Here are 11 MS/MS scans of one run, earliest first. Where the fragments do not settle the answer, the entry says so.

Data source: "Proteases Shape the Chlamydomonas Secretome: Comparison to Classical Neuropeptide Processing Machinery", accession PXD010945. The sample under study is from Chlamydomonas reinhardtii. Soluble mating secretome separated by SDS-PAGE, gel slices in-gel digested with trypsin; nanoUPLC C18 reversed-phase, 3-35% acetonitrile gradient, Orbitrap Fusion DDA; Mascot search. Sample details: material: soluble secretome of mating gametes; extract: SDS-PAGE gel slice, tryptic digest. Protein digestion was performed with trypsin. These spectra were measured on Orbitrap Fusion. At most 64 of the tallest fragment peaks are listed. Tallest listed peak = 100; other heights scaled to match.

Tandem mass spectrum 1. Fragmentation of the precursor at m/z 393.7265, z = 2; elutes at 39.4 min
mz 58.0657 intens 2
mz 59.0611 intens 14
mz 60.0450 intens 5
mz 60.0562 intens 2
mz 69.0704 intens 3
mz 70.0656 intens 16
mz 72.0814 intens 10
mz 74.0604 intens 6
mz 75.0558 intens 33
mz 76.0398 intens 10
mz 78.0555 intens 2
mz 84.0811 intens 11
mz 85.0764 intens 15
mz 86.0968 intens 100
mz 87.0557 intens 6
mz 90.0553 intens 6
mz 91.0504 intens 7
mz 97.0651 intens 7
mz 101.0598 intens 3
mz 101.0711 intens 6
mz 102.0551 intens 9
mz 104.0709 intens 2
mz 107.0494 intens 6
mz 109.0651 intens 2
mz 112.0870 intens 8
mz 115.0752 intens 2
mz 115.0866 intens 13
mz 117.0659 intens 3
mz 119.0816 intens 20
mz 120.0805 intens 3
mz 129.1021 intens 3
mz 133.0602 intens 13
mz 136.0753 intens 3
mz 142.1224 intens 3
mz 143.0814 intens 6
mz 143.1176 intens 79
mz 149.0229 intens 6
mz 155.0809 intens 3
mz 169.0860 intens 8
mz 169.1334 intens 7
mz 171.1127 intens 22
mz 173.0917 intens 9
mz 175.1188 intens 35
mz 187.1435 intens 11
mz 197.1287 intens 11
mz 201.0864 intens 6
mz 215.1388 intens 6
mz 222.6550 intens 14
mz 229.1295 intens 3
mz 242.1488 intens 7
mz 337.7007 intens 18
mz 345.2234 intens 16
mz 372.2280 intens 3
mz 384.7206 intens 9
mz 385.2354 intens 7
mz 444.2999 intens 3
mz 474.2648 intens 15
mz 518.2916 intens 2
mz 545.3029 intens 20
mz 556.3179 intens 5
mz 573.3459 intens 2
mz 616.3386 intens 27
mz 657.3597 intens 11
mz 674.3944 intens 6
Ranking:
1) GIAAEVAR [0.75]
2) something unlisted [0.25]
Fragment assignments:
L/I immonium 86.10
a(2) 143.12
y(1) 175.12
y(6) 616.34
b(2) 171.11
y(5) 545.30
y(3) 345.22
y(4) 474.26
int. AA-CO 115.09
V immonium 72.08
int. AE-CO 173.09
E immonium 102.06
parent-H2O++ 384.72
R-NH3 immonium 112.09
b(3) 242.15
int. AA 143.08
int. AE 201.09
y(2)-NH3 229.13

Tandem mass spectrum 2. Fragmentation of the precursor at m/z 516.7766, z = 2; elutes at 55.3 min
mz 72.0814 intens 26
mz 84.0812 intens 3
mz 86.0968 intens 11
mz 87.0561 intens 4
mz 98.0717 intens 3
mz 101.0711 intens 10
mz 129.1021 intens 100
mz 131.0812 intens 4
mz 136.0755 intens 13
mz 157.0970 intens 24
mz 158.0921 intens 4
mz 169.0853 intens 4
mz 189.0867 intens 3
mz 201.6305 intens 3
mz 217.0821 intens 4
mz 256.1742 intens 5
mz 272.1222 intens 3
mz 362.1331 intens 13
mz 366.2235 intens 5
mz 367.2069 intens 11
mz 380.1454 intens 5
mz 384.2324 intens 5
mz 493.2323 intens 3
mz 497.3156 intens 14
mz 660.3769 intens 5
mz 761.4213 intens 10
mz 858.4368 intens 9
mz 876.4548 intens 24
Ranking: unassigned

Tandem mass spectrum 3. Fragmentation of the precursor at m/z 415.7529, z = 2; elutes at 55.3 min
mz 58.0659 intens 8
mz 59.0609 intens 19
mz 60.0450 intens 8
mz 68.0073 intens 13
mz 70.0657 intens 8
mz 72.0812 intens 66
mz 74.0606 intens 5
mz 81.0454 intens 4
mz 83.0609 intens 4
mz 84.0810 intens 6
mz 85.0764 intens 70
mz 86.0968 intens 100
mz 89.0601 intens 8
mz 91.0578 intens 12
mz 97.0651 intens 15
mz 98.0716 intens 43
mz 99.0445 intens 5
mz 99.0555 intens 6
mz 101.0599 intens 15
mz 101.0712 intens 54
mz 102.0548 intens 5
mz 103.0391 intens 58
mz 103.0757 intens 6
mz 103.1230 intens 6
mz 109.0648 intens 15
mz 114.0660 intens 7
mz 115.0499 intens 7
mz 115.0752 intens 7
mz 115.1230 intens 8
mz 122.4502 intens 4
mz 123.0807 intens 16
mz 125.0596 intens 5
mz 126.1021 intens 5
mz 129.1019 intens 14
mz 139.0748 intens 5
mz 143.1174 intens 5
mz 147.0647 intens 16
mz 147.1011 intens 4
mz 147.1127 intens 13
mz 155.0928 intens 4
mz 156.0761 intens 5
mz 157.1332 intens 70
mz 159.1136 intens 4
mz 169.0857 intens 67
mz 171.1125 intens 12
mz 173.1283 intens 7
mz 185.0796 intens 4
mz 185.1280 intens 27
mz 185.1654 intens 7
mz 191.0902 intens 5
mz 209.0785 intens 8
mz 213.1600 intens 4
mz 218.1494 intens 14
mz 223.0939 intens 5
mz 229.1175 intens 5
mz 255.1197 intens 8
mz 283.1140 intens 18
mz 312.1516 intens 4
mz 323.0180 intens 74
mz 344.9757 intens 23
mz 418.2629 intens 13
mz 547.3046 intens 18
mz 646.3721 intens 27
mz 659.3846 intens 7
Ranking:
1) ALVESLAK [0.80]
2) something unlisted [0.20]
Fragment assignments:
L/I immonium 86.10
a(2) 157.13
V immonium 72.08
y(6) 646.37
b(2) 185.13
y(5) 547.30
y(1)-H2O 129.10
y(2) 218.15
y(1) 147.11
y(4) 418.26
S immonium 60.05
K-NH3 immonium 84.08
E immonium 102.05

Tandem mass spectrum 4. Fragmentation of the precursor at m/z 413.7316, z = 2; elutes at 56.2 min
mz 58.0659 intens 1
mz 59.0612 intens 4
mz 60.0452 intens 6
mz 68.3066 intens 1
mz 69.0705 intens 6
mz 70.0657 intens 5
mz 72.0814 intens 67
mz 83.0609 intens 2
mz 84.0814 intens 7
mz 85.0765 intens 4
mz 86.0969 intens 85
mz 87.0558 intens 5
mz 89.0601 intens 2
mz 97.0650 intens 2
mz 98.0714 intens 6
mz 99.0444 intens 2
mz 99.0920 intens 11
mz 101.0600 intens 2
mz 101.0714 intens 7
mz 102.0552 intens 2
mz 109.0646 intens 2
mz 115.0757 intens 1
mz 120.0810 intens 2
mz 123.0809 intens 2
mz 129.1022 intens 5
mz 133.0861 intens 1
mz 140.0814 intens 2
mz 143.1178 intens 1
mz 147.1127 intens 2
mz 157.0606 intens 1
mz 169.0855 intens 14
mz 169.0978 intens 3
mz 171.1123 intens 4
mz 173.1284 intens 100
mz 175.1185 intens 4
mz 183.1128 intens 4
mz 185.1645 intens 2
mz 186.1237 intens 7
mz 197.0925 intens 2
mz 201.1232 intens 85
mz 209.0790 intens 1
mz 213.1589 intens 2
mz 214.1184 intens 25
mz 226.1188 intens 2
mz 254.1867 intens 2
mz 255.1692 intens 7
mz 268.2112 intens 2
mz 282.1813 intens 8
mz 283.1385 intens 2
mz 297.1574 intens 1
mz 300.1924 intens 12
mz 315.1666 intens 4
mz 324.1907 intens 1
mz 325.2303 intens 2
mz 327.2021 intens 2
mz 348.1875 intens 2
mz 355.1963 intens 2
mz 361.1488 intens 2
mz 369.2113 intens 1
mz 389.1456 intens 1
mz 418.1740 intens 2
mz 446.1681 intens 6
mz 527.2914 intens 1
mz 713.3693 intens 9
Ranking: unidentified

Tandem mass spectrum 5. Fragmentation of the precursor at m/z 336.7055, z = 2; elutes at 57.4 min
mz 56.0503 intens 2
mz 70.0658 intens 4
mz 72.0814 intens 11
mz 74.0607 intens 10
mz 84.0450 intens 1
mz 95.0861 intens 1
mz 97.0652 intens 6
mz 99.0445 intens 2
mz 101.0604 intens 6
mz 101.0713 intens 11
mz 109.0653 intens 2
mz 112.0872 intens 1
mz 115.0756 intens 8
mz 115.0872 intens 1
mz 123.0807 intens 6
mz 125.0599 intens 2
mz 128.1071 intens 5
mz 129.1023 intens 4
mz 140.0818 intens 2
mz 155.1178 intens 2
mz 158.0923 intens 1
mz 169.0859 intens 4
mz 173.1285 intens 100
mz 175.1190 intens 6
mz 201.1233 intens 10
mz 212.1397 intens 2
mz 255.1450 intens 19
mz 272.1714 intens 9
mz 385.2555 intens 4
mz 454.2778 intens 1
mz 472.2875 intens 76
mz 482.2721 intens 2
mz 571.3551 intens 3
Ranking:
1) KAPASAK [0.25]
2) something unlisted [0.75]
Fragment assignments:
y(2)-NH3 201.12
P immonium 70.07
y(1)-H2O 129.10

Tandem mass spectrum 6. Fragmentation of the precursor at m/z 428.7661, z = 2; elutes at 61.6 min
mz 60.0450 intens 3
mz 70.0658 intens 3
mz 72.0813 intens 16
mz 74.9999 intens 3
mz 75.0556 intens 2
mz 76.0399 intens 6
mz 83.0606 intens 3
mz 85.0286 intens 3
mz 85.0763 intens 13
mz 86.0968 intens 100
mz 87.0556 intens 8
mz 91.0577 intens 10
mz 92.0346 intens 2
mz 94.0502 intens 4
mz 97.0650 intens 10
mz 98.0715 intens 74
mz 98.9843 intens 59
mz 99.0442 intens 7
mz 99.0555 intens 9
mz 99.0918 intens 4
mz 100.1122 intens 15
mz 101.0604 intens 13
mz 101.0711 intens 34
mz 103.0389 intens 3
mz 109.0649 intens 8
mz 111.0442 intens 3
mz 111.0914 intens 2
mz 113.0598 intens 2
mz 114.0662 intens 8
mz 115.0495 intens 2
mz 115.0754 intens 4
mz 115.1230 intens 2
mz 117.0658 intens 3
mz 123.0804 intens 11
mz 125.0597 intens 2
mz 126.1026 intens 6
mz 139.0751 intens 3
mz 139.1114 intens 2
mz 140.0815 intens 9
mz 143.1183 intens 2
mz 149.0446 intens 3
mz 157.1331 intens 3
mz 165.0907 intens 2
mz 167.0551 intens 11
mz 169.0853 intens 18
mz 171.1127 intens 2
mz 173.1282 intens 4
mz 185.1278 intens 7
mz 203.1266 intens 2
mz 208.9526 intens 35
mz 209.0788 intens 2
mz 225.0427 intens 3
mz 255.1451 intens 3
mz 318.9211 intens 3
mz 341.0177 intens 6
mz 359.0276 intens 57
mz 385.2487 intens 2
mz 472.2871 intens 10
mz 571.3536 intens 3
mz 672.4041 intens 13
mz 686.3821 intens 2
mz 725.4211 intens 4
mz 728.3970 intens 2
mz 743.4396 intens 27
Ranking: unassigned

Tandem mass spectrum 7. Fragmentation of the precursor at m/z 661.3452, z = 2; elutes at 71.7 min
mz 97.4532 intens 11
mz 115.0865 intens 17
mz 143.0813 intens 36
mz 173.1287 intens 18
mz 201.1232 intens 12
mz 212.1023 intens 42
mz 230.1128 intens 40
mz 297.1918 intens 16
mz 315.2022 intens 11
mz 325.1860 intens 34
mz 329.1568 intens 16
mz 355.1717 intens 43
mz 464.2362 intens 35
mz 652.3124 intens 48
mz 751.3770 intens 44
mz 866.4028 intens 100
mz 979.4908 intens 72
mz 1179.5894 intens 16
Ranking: no confident match

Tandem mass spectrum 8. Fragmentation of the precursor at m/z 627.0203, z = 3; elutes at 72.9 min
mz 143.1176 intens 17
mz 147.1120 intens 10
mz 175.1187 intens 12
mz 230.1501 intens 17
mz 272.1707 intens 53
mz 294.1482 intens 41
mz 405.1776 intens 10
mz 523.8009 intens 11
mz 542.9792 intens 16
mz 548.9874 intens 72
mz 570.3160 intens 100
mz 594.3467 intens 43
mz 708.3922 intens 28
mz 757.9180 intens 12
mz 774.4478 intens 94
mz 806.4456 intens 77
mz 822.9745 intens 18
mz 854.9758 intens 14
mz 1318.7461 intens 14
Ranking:
1) VAPPVTRPLLNAQVEM(ox)K [0.90]
Precursor error: -0.3 ppm
Intensity explained: 67%
Bonds covered: 6 of 16
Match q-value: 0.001
Fragment assignments:
y(15)+++ 570.32
y(14)-CH4SO++ 774.45
y(14)++ 806.45
y(2) 294.15
y(12)++ 708.39
y(15)-CH4SO++ 822.97
y(2)-CH4SO 230.15
a(2) 143.12
y(15)++ 854.98
y(13)++ 757.92
y(3)-H2O 405.18
y(1) 147.11

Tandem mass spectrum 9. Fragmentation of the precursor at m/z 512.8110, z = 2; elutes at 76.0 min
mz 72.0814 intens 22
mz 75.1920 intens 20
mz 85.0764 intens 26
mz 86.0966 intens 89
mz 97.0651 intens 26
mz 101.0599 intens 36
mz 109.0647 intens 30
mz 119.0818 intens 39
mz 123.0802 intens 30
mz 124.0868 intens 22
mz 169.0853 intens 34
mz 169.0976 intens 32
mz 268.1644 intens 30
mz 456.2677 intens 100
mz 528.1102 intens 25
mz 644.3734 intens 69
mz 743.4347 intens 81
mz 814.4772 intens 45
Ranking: no reliable match

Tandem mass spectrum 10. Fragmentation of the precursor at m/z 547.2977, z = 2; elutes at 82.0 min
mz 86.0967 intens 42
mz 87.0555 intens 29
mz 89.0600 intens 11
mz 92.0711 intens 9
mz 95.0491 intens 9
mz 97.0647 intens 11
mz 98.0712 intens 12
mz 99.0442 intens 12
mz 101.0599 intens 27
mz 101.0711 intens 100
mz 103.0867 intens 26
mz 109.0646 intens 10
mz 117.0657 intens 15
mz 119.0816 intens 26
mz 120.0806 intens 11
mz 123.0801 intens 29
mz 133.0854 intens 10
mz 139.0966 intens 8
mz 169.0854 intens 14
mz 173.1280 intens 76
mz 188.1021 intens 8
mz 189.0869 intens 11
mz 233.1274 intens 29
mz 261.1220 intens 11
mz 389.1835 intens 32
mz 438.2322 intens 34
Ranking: no peptide assigned

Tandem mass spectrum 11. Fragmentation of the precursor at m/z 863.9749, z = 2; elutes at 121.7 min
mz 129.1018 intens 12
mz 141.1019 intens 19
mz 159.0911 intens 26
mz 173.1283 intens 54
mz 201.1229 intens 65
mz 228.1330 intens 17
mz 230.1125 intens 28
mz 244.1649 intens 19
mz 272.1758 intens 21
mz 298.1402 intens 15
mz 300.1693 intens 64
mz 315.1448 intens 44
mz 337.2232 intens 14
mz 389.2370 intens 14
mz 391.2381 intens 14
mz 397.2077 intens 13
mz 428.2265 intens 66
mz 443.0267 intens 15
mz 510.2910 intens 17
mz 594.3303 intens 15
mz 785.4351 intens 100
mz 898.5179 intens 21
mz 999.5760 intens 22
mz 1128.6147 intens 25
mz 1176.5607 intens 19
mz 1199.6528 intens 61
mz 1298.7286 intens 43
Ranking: unknown